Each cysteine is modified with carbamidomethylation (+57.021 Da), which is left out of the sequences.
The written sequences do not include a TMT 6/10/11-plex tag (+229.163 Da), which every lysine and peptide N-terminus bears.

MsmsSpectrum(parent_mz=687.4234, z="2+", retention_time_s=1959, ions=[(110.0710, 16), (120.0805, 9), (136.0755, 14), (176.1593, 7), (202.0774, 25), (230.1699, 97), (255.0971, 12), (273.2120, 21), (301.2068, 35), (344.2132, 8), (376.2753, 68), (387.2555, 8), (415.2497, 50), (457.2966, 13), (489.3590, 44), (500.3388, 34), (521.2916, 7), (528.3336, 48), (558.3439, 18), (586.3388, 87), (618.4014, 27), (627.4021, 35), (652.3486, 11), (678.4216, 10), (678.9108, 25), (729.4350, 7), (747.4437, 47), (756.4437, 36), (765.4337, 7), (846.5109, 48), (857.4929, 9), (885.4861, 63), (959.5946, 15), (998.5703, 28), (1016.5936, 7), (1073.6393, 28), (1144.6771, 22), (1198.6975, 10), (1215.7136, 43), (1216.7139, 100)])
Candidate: ANIVEEIK
Confidence in the match: 0.99
Modified residues: only the fixed ones
Elemental formula: C56[13C]8H110N12[15N]2O18
Precursor mass error: -0.7 ppm
Explained intensity: 65%
Backbone bonds with an ion: 7 of 7
Observed mass: 1372.832 Da
Order not shown by the fragments: none
Fragment annotation: intact tag (230.1699); y1 (376.2753); b6 (885.4861); b2 (415.2497); y5 (846.5109); b3 (528.3336); y4 (747.4437); y2 (489.3590); b5 (756.4437); b1 (301.2068); b4 (627.4021); a3 (500.3388); b7 (998.5703); y7 (1073.6393); y3 (618.4014); p-17^2 (678.9108); a1 (273.2120); y6 (959.5946); p-18^2 (678.4216); a6 (857.4929); a2 (387.2555); y4-18 (729.4350)

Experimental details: Material from Chryseobacterium sp. P567 was analysed. Sample details: strain: WX1; material: cells; time: 24 h; medium: doxycycline degradation medium. The enzyme used for digestion was trypsin. The mass spectrometer used was Orbitrap Exploris 480, with HCD as the fragmentation method.